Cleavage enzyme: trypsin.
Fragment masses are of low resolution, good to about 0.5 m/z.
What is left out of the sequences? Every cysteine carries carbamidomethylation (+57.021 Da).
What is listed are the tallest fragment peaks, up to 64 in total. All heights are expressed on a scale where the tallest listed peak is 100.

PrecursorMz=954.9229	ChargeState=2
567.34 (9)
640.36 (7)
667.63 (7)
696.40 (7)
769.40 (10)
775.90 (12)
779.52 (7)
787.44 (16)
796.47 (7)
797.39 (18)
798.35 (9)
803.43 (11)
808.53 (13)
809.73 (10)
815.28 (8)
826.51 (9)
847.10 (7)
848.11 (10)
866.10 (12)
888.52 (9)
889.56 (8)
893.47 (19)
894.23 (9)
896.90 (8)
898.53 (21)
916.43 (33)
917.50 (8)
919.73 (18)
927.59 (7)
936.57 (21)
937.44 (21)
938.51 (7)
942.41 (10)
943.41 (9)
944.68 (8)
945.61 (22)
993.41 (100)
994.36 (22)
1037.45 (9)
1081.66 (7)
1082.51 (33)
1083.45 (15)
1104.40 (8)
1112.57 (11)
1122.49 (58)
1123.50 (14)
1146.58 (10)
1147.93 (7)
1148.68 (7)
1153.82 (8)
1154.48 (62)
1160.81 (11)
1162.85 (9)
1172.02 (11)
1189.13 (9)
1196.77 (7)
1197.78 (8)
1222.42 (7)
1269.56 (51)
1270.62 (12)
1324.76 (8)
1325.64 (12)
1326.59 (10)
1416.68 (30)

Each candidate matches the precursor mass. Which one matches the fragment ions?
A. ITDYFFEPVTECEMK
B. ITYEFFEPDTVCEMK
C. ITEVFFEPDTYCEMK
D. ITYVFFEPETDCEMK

Candidate A, ITDYFFEPVTECEMK. The counts of b and y ions that match are 13 for A, 3 for B, 5 for C and 3 for D.

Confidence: secure
Peak annotations: 567.34: y4; 640.36: b5; 696.40: y5; 769.40: b6-H2O; 787.44: b6; 797.39: y6; 798.35: y6 M+1; 848.11: y13²⁺; 898.53: y14²⁺ or b7-H2O; 916.43: b7; 917.50: b7 M+1; 993.41: y8; 994.36: y8 M+1; 1112.57: b9; 1122.49: y9; 1123.50: y9 M+1; 1269.56: y10; 1270.62: y10 M+1; 1324.76: b11-H2O; 1416.68: y11